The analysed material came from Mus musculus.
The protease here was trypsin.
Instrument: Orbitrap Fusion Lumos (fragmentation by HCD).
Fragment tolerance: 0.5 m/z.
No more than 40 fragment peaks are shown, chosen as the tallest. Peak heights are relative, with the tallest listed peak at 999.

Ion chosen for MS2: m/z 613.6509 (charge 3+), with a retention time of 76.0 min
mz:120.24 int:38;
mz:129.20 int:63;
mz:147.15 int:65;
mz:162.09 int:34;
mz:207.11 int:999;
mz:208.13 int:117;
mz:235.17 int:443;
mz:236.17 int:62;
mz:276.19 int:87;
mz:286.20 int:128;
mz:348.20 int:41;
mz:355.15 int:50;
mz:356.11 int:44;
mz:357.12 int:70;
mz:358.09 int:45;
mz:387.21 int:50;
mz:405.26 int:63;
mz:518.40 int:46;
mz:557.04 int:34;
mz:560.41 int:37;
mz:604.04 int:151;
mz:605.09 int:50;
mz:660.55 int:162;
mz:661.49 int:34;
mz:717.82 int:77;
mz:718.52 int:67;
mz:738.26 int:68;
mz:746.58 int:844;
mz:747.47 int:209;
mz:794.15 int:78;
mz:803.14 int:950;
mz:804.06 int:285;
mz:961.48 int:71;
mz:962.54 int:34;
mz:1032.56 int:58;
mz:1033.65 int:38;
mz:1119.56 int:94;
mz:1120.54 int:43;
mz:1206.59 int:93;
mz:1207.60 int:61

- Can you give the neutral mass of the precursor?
  Subtract 1.00728 from the m/z and multiply the result by 3: 1837.931 Da.

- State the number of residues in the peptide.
  17 residues long.

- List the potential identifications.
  {"SFLGDLSSASDKLIEEK": 0.99}

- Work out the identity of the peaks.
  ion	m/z
immonium F	120.24
y1-H2O	129.20
y1	147.15
a2	207.11
b2	235.17
y2	276.19
b3	348.20
y4	518.40
y10^2+	560.41
y11^2+	604.04
y12^2+	660.55
y14^2+	746.58
y15-H2O^2+	794.15
y15^2+	803.14
y8	961.48
y8 isotope	962.54
y9	1032.56
y9 isotope	1033.65
y10	1119.56
y10 isotope	1120.54
y11	1206.59
y11 isotope	1207.60

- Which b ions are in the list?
  b2 and b3.

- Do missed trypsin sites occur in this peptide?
  1 (after K12).

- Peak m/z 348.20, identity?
  The signal at m/z 348.20 is annotated b3: the first 3 residues (SFL), charge 1+.